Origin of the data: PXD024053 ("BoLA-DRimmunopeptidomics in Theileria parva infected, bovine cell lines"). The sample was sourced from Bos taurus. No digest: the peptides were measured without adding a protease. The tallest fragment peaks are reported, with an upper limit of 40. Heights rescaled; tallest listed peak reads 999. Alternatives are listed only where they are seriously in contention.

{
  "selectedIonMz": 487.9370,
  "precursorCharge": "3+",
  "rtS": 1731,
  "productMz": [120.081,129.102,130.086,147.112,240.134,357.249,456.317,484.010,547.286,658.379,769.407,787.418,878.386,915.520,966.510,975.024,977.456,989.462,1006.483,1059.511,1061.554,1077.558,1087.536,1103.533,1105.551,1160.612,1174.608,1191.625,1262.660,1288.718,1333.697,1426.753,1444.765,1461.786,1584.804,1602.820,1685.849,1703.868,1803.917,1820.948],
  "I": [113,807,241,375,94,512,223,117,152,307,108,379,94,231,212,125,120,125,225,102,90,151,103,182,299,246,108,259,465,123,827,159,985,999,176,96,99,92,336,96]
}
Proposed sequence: KAAFEKESDVPLK
Conf.: very strong
Monoisotopic mass: 1460.7875 Da
Mass error: +1.1 ppm
Backbone bonds with an ion: 9 of 12
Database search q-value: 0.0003
Protein match: Myeloid-derived growth factor (MYDGF, P62248)
Organism: Bos taurus
Neutral mass: 1460.789 Da
Matched peaks:
| m/z | ion |
|---|---|
| 147.112 | y1 |
| 357.249 | y3 |
| 456.317 | y4 |
| 658.379 | y6 |
| 787.418 | y7 |
| 915.520 | y8 |
| 1191.625 | y10 |
| 1262.660 | y11 |
| 1333.697 | y12 |
| 547.286 | b5 |
| 1006.483 | b9 |
| 1105.551 | b10 |
| 129.102 | y1-H2O |
| 130.086 | y1-NH3 |
| 769.407 | y7-H2O |
| 1174.608 | y10-NH3 |
| 989.462 | b9-NH3 |
| 1087.536 | b10-H2O |
| 1077.558 | a10 |
| 1461.786 | precursor |
| 120.081 | F immonium |
Probably co-isolated: KQEQFKVDREGGLSTVK, charge 4, m/z 488.02; its peaks: y10 1061.554, y12 1288.718, b14 1602.820, b15 1703.868, y16 1820.948